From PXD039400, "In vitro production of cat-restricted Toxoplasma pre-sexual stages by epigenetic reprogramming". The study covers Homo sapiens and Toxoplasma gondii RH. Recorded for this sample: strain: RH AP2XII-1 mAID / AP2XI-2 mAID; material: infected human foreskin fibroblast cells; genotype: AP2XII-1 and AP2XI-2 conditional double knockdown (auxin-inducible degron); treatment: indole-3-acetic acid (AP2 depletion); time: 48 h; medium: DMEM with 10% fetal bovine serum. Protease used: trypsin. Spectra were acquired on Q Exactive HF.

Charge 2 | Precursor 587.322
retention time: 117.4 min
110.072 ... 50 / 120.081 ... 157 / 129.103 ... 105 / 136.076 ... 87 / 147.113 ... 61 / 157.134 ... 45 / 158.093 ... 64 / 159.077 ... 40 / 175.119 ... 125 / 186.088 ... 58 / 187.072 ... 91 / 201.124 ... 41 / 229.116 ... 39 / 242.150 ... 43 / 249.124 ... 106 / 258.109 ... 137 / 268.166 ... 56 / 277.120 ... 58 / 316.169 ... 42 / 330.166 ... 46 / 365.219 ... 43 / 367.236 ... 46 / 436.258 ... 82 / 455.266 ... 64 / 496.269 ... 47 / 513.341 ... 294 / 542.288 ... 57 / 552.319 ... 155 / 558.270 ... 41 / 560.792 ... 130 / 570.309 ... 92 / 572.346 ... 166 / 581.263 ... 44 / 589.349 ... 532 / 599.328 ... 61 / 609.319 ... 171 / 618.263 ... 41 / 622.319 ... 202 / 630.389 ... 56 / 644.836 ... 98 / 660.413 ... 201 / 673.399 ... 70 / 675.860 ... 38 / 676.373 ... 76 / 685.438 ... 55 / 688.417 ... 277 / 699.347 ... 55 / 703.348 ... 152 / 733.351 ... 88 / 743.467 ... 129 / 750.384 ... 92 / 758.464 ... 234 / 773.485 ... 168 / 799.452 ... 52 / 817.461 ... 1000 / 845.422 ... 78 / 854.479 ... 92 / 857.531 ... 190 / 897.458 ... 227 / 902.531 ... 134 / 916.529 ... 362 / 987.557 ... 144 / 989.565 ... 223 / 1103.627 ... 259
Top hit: DAAVEVPAFVR 0.90
Mods: none
Theoretical neutral mass: 1172.6190 Da
Explained intensity: 38%
Observed mass: 1172.629 Da
Explained peaks: immonium F at 120.081; y1-NH3+ at 158.093; a2+ at 159.077; y1+ at 175.119; b2+ at 187.072; internal-AAV at 242.150; b3+ at 258.109; internal-VPA at 268.166; internal-PAF at 316.169; y5+ at 589.349; y6+ at 688.417; y7-H2O+ at 799.452; y7+ at 817.461; y8+ at 916.529; y9+ at 987.557
Further peaks fit a co-eluting peptide: FEFQADAFAK, 2+, precursor 587.28. Ions: y1+ at 147.113; b2+ at 277.120; y3+ at 365.219; y4+ at 436.258; y6+ at 622.319; y7+ at 750.384